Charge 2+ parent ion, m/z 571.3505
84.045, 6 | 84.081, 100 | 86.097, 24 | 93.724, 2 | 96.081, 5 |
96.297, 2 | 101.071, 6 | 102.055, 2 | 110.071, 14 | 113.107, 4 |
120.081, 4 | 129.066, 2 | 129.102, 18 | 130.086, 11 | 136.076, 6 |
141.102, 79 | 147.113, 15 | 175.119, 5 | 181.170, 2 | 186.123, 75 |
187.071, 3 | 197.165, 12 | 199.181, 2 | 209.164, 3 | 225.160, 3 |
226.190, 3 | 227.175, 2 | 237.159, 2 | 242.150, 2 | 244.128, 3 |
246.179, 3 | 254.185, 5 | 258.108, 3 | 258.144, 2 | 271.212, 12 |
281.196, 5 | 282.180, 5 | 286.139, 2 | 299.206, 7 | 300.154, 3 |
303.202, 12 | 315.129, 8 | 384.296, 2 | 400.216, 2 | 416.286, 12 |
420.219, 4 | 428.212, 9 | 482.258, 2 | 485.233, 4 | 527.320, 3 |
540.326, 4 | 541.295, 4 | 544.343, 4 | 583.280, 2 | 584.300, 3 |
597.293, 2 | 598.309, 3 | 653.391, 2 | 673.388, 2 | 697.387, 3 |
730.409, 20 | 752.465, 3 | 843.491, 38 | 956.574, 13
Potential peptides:
1. [Carbamidomethyl]-KIIGEQLGVK | more likely than not, 80%
2. K[Carbamidomethyl]IIGEQLGVK | less likely, 5%
Same sequence; the site is what is uncertain.
Source protein: Acyl carrier protein (acpP, P0A6B0) | Protein positions: 10-19 | Taxon: Escherichia coli
Peak annotations for the first candidate: y1 (147.113), y2 (246.179), y3 (303.202), y4 (416.286), y5 (544.343), y6 (673.388), y7 (730.409), y8 (843.491), y9 (956.574), b1 (186.123), b2 (299.206), y1-H2O (129.102), y1-NH3 (130.086), y5-NH3 (527.320), b2-H2O (281.196), b2-NH3 (282.180), a2 (271.212), a3 (384.296), internal GE (187.071), internal II-CO (199.181), internal II (227.175), internal QL (242.150), internal EQ (258.108), internal IGE (300.154), internal GEQ (315.129), internal IGEQ (428.212), E-H2O immonium (84.045), K-NH3 immonium (84.081), L/I immonium (86.097), Q immonium (101.071), E immonium (102.055)

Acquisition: The sample material stems from Escherichia coli. The peptides come from proteins digested with trypsin. Acquisition details: instrument Q Exactive, fragmentation HCD.